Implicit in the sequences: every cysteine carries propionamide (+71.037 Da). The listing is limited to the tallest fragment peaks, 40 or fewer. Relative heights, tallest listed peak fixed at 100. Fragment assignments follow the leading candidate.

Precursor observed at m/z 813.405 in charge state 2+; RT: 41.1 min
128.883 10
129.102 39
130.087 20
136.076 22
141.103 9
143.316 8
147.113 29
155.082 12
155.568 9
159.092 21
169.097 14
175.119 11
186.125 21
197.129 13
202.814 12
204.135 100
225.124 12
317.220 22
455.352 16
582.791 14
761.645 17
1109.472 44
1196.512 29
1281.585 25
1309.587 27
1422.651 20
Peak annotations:
  129.102 y1-H2O+
  130.087 y1-NH3+
  136.076 imm. Y
  147.113 y1+
  159.092 imm. W
  186.125 y2-H2O+
  204.135 y2+
  317.220 y3+
  1109.472 b8+
  1196.512 b9+
  1309.587 b10+
  1422.651 b11+
Leading candidate: WMDRYEIDSLIGK
P(correct): 0.90
Runners-up: none
Mods: none
Chemical formula: C73H112N18O22S
Theoretical neutral mass: 1624.7919 Da
Share of listed intensity explained: 68%
Cleavages seen: 5 of 12
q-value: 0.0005
From protein: Dual specificity tyrosine-phosphorylation-regulated kinase 1A (DYRK1A, Q13627)
Location: 155-167
Observed mass: 1624.795 Da
Residues whose order the peaks leave open: W1-D8

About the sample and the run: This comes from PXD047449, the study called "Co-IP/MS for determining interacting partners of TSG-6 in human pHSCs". In terms of species, the sample is from Homo sapiens. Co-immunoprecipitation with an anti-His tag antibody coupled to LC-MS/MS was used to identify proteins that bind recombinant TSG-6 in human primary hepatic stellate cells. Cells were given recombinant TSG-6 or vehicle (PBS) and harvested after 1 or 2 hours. Protease: trypsin. The measurements used Orbitrap Fusion as the mass spectrometer and HCD for fragmentation.